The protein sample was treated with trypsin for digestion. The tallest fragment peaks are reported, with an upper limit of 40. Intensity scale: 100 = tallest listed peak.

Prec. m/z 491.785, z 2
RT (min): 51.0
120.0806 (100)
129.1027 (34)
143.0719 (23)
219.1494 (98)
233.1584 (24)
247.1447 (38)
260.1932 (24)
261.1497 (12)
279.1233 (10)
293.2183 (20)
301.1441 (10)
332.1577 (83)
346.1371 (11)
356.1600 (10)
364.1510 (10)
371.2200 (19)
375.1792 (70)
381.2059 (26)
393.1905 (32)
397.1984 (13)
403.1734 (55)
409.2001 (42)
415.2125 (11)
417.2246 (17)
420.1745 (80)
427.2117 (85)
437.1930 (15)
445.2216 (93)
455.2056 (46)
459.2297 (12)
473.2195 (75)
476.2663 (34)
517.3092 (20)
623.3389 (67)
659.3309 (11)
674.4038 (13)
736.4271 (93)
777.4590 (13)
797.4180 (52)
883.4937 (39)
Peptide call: VFIFSELK (99%)
Elemental formula: C49H75N9O12
Monoisotopic mass: 981.5535 Da
Cleavages seen: 5 of 7
Precursor neutral mass: 981.555 Da
What each peak is: 260.19: y2+ +LK, 476.27: y4+ +SE, 623.34: y5+ +F, 736.43: y6+ +I, 883.49: y7+ +F, 247.14: b2+ +VF, 129.10: y1-H2O+, 219.15: a2+, 346.14: int. FSE-H2O, 364.15: int. FSE, 120.08: imm. F